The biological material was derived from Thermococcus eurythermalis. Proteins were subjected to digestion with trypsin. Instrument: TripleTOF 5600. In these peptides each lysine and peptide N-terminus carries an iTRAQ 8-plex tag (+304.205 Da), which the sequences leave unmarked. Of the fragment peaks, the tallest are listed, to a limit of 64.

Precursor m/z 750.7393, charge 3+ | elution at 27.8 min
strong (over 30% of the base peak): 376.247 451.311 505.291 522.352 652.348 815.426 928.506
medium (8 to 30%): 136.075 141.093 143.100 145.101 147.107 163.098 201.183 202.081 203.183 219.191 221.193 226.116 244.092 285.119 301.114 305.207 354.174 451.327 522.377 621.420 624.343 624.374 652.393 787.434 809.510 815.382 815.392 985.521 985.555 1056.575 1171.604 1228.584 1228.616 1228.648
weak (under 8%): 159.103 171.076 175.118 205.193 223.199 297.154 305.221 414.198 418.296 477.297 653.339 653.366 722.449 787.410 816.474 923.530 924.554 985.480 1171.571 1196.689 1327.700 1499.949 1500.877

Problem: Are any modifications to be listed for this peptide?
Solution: The answer is no.

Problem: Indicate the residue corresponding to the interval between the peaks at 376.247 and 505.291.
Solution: The two peaks differ by 129.044; this matches glutamate (E), residue mass 129.043.

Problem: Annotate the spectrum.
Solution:
y1+	451.311
y2+	522.352
y3+	621.420
y5+	809.510
y6+	923.530
b1+	376.247
b2+	505.291
b3+	652.348
b4+	815.426
b5+	928.506
b6+	985.521
b7+	1056.575
b8+	1171.604
b9+	1228.616
b10+	1327.700
y10-H2O++	624.343
y11-NH3++	653.339
a2+	477.297
a3+	624.374
int(NS)	202.081
int(GAD)	244.092
int(GADG)	301.114
immonium Y	136.075

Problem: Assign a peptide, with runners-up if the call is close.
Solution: AEFYIGADGVNSTVAK (very strong)

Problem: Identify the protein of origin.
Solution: Bacteriochlorophyll synthase (TEU_02685, A0A097QS73), residues 135 to 150.